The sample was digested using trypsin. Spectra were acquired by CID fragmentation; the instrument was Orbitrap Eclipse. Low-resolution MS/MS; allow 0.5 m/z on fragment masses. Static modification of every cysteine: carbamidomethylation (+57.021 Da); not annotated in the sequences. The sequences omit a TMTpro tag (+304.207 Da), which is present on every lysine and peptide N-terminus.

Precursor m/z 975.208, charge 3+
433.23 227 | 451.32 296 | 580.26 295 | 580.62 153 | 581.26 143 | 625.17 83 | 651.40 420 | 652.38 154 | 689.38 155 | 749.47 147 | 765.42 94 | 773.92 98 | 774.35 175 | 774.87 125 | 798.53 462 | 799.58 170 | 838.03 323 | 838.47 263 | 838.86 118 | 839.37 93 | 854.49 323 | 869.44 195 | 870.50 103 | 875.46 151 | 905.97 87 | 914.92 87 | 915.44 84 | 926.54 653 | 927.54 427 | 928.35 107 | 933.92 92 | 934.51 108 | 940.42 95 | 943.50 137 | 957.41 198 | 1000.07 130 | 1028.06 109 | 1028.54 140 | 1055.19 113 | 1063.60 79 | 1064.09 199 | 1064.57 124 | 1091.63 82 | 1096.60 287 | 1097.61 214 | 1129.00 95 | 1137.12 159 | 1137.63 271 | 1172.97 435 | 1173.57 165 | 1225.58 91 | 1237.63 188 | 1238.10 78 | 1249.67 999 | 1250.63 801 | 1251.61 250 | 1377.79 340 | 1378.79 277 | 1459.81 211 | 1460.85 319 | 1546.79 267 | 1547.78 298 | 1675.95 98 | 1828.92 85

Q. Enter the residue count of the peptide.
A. The peptide has 23 residues.

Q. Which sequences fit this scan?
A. QPMTLTDGTPLSPALGIGAFAEK
Confidence: confident

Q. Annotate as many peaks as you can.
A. b1 at 433.23; y1 at 451.32; y2 at 580.26; y3 at 651.40; y3 iso1 at 652.38; y11^2+ at 689.38; b12^2+ at 774.35; y4 at 798.53; y4 iso1 at 799.58; y14^2+ at 838.03; y5 at 869.44; y5 iso1 at 870.50; b5 at 875.46; b15^2+ at 914.92; y6 at 926.54; y6 iso1 at 927.54; b16^2+ at 943.50; b18^2+ at 1028.54; b7 at 1091.63; y8 at 1096.60; y8 iso1 at 1097.61; b20^2+ at 1137.12; b21^2+ at 1172.97; y22-NH3^2+ at 1238.10; b9 at 1249.67; b9 iso1 at 1250.63; y11 at 1377.79; y11 iso1 at 1378.79; b11 at 1459.81; b12 at 1546.79; b12 iso1 at 1547.78

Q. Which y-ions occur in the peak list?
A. y1, y2, y3, y4, y5, y6, y8, y11 and y14.

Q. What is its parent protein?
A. Formaldehyde dehydrogenase MscR, NAD/mycothiol-dependent / S-nitrosomycothiol reductase MscR (KY5_1139, A0A291Q3T2), residues 115 to 137.